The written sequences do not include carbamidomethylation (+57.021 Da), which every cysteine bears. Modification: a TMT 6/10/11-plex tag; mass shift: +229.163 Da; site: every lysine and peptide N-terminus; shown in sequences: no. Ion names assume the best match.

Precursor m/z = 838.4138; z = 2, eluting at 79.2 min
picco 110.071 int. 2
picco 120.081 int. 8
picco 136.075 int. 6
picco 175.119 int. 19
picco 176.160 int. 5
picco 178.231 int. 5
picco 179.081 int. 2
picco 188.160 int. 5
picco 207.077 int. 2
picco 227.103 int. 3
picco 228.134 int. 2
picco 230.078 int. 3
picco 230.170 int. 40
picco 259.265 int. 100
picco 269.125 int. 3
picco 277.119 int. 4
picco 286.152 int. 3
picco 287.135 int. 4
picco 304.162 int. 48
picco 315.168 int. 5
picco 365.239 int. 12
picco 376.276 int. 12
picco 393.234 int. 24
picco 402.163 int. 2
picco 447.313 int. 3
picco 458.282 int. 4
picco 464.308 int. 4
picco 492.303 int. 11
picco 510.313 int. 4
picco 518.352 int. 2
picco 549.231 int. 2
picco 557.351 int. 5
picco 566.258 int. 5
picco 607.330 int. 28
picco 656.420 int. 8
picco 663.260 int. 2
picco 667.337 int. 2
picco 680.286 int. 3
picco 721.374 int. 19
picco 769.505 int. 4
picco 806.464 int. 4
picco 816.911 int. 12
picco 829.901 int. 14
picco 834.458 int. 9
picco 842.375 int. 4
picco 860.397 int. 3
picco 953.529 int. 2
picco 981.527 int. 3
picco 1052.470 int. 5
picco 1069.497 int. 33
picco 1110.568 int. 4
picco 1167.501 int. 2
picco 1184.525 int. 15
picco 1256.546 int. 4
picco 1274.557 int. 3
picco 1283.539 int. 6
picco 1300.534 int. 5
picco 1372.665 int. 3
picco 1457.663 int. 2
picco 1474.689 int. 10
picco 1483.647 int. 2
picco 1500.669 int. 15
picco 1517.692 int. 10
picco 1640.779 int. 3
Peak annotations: 175.119 [y1], 304.162 [y2], 566.258 [y4], 842.375 [y6], 1069.497 [y8], 1184.525 [y9], 393.234 [b1], 492.303 [b2], 607.330 [b3], 721.374 [b4], 834.458 [b5], 981.527 [b6], 1110.568 [b7], 1372.665 [b9], 286.152 [y2-H2O], 287.135 [y2-NH3], 402.163 [y3-NH3], 549.231 [y4-NH3], 1052.470 [y8-NH3], 1167.501 [y9-NH3], 365.239 [a1], 464.308 [a2], 806.464 [a5], 953.529 [a6], 829.901 [precursor-NH3^2], 228.134 [int(NI)], 230.078 [int(N[Deamidated]N)], 277.119 [int(FE)], 120.081 [imm(F)], 136.075 [imm(Y)], 230.170 [whole tag]
Best match: YVN[Deamidated]NIFEFDER
ID confidence: very strong
Could also be: -
Calculated monoisotopic mass: 1674.8092 Da
Intensity explained: 57%
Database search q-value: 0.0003
Observed mass: 1674.813 Da
Order taken from the database: F8-D9

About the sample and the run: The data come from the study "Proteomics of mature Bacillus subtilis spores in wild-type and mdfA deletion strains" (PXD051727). Sampled organism(s): Bacillus subtilis PY79. The study asks how metabolic differentiation during sporulation, which depends on the mdfA (yjbA) gene, affects the proteome of mature Bacillus subtilis spores. Wild-type and mdfA deletion spores were labelled with two TMT10plex tags (129C and 130N), combined, and split into eight high-pH reversed-phase fractions. The sample: strain: PY79; material: mature spores; extract: high pH reversed-phase peptide fraction; fraction: 2. The protein sample was treated with trypsin for digestion. Source instrument: Orbitrap Fusion.